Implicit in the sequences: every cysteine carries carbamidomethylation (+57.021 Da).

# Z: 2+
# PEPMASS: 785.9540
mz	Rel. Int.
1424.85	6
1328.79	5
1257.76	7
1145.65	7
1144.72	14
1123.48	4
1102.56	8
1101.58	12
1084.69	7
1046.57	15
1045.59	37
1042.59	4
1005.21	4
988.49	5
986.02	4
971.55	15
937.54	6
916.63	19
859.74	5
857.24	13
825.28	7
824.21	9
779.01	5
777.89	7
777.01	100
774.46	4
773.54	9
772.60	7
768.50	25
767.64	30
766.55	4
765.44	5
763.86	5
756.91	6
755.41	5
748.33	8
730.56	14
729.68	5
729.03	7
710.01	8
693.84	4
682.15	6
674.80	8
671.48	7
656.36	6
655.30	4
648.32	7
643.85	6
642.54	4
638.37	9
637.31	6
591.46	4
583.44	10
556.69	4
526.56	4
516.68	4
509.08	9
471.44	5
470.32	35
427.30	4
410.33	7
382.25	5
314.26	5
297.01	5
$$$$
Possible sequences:
#1 QNALVEWFIPLIK	99%
Chemical formula: C77H119N17O18
Calculated monoisotopic mass: 1569.8919 Da
Intensity explained: 54%
Bond coverage: 8 of 12
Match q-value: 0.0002
Protein: Phosphatase PP2A regulatory subunit A/Splicing factor 3B subunit 1-like HEAT repeat domain-containing protein (KP509_12G057300, A0A8T2TJB9)
Position in protein: 136-148
Ions assigned:
470.32  y4
583.44  y5
730.56  y6
916.63  y7
1045.59  y8
1144.72  y9
1257.76  y10
1328.79  y11
314.26  b3
427.30  b4
655.30  b6
988.49  b8
1101.58  b9
410.33  b4-NH3
637.31  b6-H2O
638.37  b6-NH3
971.55  b8-NH3
777.01  precursor-H2O 2+
471.44  y4 13C
1046.57  y8 13C
1102.56  b9 13C
1145.65  y9 13C

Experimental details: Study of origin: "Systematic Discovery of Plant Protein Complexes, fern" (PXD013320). Sample origin: Ceratopteris richardii. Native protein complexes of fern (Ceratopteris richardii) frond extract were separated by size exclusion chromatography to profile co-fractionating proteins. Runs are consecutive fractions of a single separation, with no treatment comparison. Conditions of this sample: run type: fraction series; material: frond extract; extract: native extract, size exclusion chromatography. The digest was prepared with trypsin. Which instrument? Orbitrap Fusion. The fragment scans are low resolution (about ±0.5 m/z).